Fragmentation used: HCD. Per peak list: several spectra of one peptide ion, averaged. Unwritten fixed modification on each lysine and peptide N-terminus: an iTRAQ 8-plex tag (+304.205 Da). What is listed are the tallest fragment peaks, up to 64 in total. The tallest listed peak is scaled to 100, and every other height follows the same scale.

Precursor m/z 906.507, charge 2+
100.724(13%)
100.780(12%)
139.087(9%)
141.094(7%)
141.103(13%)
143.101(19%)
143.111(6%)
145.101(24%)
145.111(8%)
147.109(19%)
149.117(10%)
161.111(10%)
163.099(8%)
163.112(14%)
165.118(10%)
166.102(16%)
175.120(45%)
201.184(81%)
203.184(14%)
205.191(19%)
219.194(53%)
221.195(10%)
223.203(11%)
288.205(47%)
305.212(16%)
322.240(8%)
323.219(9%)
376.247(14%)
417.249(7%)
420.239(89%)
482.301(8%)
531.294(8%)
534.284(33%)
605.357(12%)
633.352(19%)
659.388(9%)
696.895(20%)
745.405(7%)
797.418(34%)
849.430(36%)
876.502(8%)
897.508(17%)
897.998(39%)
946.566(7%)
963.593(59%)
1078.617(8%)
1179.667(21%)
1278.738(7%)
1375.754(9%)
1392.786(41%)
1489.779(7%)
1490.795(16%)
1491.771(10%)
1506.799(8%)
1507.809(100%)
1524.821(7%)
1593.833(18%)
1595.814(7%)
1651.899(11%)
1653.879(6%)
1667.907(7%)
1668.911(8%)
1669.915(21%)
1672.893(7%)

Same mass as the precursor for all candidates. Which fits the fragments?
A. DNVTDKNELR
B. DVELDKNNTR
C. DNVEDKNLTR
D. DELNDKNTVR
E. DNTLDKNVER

Answer: A
b and y ions matched: 16 for A, 4 for B, 8 for C, 4 for D and 6 for E.

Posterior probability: 0.99
Peak annotations: [(175.120, "y1"), (288.205, "y2"), (417.249, "y3"), (531.294, "y4"), (963.593, "y5"), (482.301, "y5(2+)"), (1078.617, "y6"), (1179.667, "y7"), (1278.738, "y8"), (1392.786, "y9"), (696.895, "y9(2+)"), (420.239, "b1"), (534.284, "b2"), (633.352, "b3"), (849.430, "b5"), (1524.821, "b8"), (946.566, "y5-NH3"), (1375.754, "y9-NH3"), (1506.799, "b8-H2O"), (605.357, "a3"), (897.508, "p-H2O(2+)"), (897.998, "p-NH3(2+)"), (305.212, "cleaved tag")]